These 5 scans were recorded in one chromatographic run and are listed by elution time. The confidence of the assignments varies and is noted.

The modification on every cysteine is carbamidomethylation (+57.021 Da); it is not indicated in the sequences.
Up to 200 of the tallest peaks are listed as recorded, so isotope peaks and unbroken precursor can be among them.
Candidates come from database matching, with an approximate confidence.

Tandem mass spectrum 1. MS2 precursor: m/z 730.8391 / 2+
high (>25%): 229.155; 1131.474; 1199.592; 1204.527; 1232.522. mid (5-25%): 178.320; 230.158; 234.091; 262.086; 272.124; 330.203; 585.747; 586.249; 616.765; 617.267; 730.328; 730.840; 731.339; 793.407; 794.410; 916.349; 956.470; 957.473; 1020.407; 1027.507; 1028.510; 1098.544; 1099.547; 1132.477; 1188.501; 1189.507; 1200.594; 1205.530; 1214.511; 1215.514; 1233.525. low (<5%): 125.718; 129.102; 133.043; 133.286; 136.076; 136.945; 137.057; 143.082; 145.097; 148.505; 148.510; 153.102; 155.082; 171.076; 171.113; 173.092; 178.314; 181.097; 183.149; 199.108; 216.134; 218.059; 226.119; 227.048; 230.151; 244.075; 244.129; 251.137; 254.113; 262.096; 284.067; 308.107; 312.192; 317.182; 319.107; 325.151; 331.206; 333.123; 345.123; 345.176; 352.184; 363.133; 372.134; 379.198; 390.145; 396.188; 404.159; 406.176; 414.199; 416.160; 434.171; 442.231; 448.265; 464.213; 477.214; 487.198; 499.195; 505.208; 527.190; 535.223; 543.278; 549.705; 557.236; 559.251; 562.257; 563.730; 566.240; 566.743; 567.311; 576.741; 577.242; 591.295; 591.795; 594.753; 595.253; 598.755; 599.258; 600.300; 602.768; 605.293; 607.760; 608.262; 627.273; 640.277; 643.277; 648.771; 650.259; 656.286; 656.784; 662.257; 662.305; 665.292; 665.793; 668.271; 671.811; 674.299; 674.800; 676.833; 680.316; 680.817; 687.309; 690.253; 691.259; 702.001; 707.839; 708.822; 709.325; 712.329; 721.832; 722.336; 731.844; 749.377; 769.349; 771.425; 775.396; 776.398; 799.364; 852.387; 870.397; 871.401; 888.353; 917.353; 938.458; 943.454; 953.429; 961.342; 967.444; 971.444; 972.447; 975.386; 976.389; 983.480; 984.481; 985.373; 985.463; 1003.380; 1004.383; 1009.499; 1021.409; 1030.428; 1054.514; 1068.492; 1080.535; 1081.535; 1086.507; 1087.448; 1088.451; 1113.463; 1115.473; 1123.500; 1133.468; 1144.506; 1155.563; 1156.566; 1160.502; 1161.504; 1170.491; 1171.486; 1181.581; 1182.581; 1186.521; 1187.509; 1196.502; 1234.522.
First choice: TCTAAYPESKTPL plus a sodium ion in place of a proton (+21.982 Da), site not determined - 0.90
Protein: Immunoglobulin heavy constant alpha 1 (IGHA1, P01876) | Location: 203-215 | Taxon: Homo sapiens | Observed mass: 1459.664 Da
Fragment annotation:
mz,ion
133.043,C(cam) immonium
136.076,Y immonium
143.082,int(AA)
145.097,int(TA-28)
155.082,int(TA-18)
171.113,int(TP-28)
173.092,int(TA)
181.097,int(TP-18)
199.108,int(TP)
216.134,int(SK)
226.119,int(TAA-18)
229.155,y2
230.151,int(KT)
230.158,y2 isotope
234.091,a2
244.075,b2-18
244.129,int(TAA)
262.086,b2
312.192,y3-18
317.182,int(SKT)
330.203,y3
331.206,y3 isotope
333.123,int(CTA)
345.123,b3-18
363.133,b3
404.159,int(CTAA)
406.176,a4
416.160,b4-18
434.171,b4
464.213,int(PE(na)SK)
477.214,a5
487.198,b5-18
505.208,b5
557.236,b10-18^2
566.240,b10^2
566.743,b10^2 isotope
591.295,y11-18^2
591.795,y11-18^2 isotope
600.300,y11^2
607.760,b11-18^2
608.262,b11-18^2 isotope
616.765,b11^2
617.267,b11^2 isotope
640.277,a6
650.259,b6-18
656.286,b12-18^2
656.784,b12-18^2 isotope
665.292,b12^2
665.793,b12^2 isotope
668.271,b6
680.316,y12^2
680.817,y12^2 isotope
721.832,p-18^2
722.336,p-18^2 isotope
730.840,p^2
731.339,p^2 isotope
731.844,p^2 2nd isotope
775.396,y7-18
776.398,y7-18 isotope
793.407,y7
794.410,y7 isotope
888.353,a8
916.349,b8
917.353,b8 isotope
938.458,y8-18
956.470,y8
957.473,y8 isotope
975.386,a9
976.389,a9 isotope
985.373,b9-18
1003.380,b9
1004.383,b9 isotope
1009.499,y9-18
1027.507,y9
1028.510,y9 isotope
1080.535,y10-18
1081.535,y10-18 isotope
1098.544,y10
1099.547,y10 isotope
1113.463,b10-18
1131.474,b10
1132.477,b10 isotope
1181.581,y11-18
1182.581,y11-18 isotope
1199.592,y11
1200.594,y11 isotope
1204.527,a11
1205.530,a11 isotope
1214.511,b11-18
1215.514,b11-18 isotope
1232.522,b11
1233.525,b11 isotope
1234.522,b11 2nd isotope

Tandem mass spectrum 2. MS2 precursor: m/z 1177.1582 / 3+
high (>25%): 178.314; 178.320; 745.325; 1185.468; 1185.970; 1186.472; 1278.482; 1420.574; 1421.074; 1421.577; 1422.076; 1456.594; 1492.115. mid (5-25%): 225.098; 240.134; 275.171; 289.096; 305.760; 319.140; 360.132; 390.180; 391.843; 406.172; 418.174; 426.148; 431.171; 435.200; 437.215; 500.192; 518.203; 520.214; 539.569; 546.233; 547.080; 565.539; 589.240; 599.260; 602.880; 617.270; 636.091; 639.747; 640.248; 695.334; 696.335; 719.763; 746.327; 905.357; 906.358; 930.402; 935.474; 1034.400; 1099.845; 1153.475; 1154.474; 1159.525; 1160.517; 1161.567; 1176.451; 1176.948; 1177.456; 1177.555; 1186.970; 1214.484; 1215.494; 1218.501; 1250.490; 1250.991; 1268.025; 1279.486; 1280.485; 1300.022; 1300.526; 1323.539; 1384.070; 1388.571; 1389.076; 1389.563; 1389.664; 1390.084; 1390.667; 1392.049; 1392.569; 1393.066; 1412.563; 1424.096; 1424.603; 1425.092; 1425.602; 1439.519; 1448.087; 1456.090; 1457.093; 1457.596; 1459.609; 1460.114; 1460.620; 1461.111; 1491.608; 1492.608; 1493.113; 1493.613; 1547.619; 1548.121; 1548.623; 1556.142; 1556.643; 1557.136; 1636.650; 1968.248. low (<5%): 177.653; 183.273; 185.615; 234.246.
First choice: VSACQAAGGQVEPWRN(deam)ETFCPM(ox)ECPQNSHY selected as M+2 - 0.90
Monoisotopic mass: 3526.4435 Da | Share of listed intensity explained: 57% | Protein: IgGFc-binding protein (FCGBP, Q9Y6R7) | Location: 2710-2739 | Taxon: Homo sapiens | Observed mass: 3528.453 Da (M+2 peak)
Fragment annotation:
mz,ion
240.134,b3-18
319.140,y2
360.132,int(ACQ)
390.180,a4
406.172,y3
418.174,b4
431.171,int(ACQA)
500.192,int(CPQN)
520.214,y4
546.233,b5
599.260,b6-18
617.270,b6
639.747,y10^2
640.248,y10^2 isotope
719.763,y11^2
745.325,b8
746.327,b8 isotope
905.357,y7
906.358,y7 isotope
930.402,b10
1034.400,y8
1153.475,y18-64^2
1185.468,y18^2
1185.970,y18^2 isotope
1186.472,y18^2 2nd isotope
1186.970,y18^2 3rd isotope
1214.484,y10-64
1215.494,y10-64 isotope
1278.482,y10
1279.486,y10 isotope
1280.485,y10 2nd isotope
1388.571,y23-64^2
1389.076,y23-64^2 isotope
1420.574,y23^2
1421.074,y23^2 isotope
1421.577,y23^2 2nd isotope
1422.076,y23^2 3rd isotope
1424.096,y24-64^2
1424.603,y24-64^2 isotope
1425.092,y24-64^2 2nd isotope
1425.602,y24-64^2 3rd isotope
1456.090,y24^2
1456.594,y24^2 isotope
1457.093,y24^2 2nd isotope
1457.596,y24^2 3rd isotope
1459.609,y25-64^2
1460.114,y25-64^2 isotope
1460.620,y25-64^2 2nd isotope
1461.111,y25-64^2 3rd isotope
1491.608,y25^2
1492.115,y25^2 isotope
1492.608,y25^2 2nd isotope
1493.113,y25^2 3rd isotope

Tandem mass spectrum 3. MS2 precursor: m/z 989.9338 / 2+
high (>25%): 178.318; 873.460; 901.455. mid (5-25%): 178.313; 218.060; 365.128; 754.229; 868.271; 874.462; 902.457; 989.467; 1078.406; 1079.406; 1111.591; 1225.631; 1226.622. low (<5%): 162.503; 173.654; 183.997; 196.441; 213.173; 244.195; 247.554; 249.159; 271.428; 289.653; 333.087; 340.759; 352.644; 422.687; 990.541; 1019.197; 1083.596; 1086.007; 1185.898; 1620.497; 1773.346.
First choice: VLSADRCVPLNN(deam)GCGCW - 0.85
Monoisotopic mass: 1977.8495 Da | Share of listed intensity explained: 45% | Protein: IgGFc-binding protein (FCGBP, Q9Y6R7) | Taxon: Homo sapiens | Observed mass: 1977.853 Da
Fragment annotation:
mz,ion
333.087,int(N(deam)GC)
365.128,y2
754.229,y6
868.271,y7
873.460,a8
874.462,a8 isotope
901.455,b8
902.457,b8 isotope
1078.406,y9
1079.406,y9 isotope
1083.596,a10
1111.591,b10
1225.631,b11

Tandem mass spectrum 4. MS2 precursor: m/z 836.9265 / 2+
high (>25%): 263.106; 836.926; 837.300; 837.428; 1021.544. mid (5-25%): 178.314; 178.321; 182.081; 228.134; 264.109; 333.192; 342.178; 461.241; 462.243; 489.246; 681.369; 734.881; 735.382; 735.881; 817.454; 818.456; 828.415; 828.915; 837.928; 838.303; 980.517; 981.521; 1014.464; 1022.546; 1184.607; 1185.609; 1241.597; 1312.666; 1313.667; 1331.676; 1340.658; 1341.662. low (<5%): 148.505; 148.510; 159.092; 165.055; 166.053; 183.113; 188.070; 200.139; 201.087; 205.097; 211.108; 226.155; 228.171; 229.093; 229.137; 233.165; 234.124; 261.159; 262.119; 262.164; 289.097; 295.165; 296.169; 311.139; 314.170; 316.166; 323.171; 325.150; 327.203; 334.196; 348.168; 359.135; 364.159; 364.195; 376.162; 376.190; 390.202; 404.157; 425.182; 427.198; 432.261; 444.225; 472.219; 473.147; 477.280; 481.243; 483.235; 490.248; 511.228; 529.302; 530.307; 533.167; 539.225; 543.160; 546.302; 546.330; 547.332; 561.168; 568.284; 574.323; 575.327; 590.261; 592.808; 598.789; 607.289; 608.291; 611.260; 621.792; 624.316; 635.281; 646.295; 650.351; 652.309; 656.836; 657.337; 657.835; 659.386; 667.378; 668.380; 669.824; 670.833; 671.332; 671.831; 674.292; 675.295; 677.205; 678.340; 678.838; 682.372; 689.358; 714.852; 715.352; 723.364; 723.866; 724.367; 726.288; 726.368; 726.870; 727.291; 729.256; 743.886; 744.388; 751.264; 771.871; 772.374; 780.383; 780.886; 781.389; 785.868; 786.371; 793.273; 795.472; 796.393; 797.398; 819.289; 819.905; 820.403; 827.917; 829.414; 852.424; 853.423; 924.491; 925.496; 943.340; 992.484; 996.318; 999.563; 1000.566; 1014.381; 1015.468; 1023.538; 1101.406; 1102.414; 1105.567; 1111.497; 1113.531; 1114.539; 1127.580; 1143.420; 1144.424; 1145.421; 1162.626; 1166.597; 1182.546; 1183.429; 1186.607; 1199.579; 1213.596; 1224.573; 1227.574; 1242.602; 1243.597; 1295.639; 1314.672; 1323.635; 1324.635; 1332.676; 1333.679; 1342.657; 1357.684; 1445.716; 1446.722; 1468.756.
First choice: LNNFYPKDINVKW and a sodium ion in place of a proton (+21.982 Da), position not fixed by the fragments - 0.90
Observed mass: 1671.838 Da
Fragment annotation:
mz,ion
159.092,W immonium
200.139,a2
205.097,y1
211.108,b2-17
226.155,int(PK)
228.134,b2
228.171,int(VK)
229.093,int(NN)
229.137,b2 isotope
234.124,int(NF-28)
262.119,int(NF)
311.139,int(FY)
316.166,y2-17
325.150,b3-17
327.203,int(INV)
333.192,y2
334.196,y2 isotope
342.178,b3
376.162,int(NNF)
425.182,int(NFY)
432.261,y3
472.219,b4-17
489.246,b4
490.248,b4 isotope
539.225,int(NNFY)
546.302,y4
592.808,y9^2
624.316,a5
635.281,b5-17
652.309,b5
657.337,y10-18^2
657.835,y10-18^2 isotope
659.386,y5
670.833,b11^2
671.332,b11^2 isotope
671.831,b11^2 2nd isotope
689.358,int(PKD(na)INV)
714.852,y11-17^2
715.352,y11-17^2 isotope
723.364,y11^2
723.866,y11^2 isotope
724.367,y11^2 2nd isotope
726.368,b12-17^2
726.870,b12-17^2 isotope
734.881,b12^2
735.382,b12^2 isotope
735.881,b12^2 2nd isotope
771.871,y12-17^2
772.374,y12-17^2 isotope
780.383,y12^2
780.886,y12^2 isotope
781.389,y12^2 2nd isotope
796.393,y6
797.398,y6 isotope
827.917,p-18^2
828.415,p-17^2
828.915,p-17^2 isotope
829.414,p-17^2 2nd isotope
836.926,p^2
837.428,p^2 isotope
837.928,p^2 2nd isotope
924.491,y7
925.496,y7 isotope
1014.464,b8
1015.468,b8 isotope
1021.544,y8
1022.546,y8 isotope
1166.597,y9-18
1184.607,y9
1185.609,y9 isotope
1186.607,y9 2nd isotope
1213.596,a10
1224.573,b10-17
1241.597,b10
1242.602,b10 isotope
1243.597,b10 2nd isotope
1312.666,a11
1313.667,a11 isotope
1314.672,a11 2nd isotope
1323.635,b11-17
1324.635,b11-17 isotope
1331.676,y10
1332.676,y10 isotope
1333.679,y10 2nd isotope
1340.658,b11
1341.662,b11 isotope
1342.657,b11 2nd isotope
1445.716,y11
1446.722,y11 isotope
1468.756,b12

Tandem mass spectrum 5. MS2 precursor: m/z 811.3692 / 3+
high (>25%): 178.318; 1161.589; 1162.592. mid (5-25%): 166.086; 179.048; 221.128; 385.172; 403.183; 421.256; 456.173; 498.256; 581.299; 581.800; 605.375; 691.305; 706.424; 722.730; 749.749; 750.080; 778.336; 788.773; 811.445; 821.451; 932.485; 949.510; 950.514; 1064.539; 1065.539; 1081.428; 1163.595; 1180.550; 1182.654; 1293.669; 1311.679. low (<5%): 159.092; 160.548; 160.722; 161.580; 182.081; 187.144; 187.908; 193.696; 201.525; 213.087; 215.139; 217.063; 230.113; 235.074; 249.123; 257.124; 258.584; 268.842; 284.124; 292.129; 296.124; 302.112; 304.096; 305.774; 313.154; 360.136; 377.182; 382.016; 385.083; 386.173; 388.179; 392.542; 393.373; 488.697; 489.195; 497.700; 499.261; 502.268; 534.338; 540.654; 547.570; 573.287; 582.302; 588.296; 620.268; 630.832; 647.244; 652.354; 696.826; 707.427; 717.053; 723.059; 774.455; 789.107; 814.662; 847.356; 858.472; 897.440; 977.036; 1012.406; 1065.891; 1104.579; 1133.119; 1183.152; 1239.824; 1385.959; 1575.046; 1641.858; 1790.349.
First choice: TFQQN(deam)ASSM(ox)CVPDQDTAIRVF - 0.65; else TFQQ(deam)NASSM(ox)CVPDQDTAIRVF - 0.35
Observed mass: 2431.086 Da
Fragment annotation for the first candidate:
mz,ion
166.086,y1
213.087,int(PD)
217.063,int(SM(ox)-18)
221.128,a2
235.074,int(SM(ox))
249.123,b2
257.124,int(QQ)
377.182,b3
421.256,y3
456.173,int(PDQD)
534.338,y4
581.299,y10^2
581.800,y10^2 isotope
582.302,y10^2 2nd isotope
605.375,y5
620.268,b5
630.832,y11^2
691.305,b6
706.424,y6
707.427,y6 isotope
778.336,b7
821.451,y7
847.356,b8-18
932.485,y8-17
949.510,y8
950.514,y8 isotope
1012.406,b9
1064.539,y9
1065.539,y9 isotope
1161.589,y10
1162.592,y10 isotope
1163.595,y10 2nd isotope

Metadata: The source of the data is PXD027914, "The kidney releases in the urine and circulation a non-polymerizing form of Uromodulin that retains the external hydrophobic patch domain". The sample derives from Homo sapiens. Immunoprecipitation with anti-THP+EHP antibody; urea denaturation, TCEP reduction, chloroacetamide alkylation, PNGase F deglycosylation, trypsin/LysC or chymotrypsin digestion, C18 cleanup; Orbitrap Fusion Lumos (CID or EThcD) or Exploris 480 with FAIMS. Conditions of this sample: method: Orbitrap Fusion Lumos, chymotrypsin digest, EThcD. Proteolytic enzyme: chymotrypsin. The fragments were produced by HCD.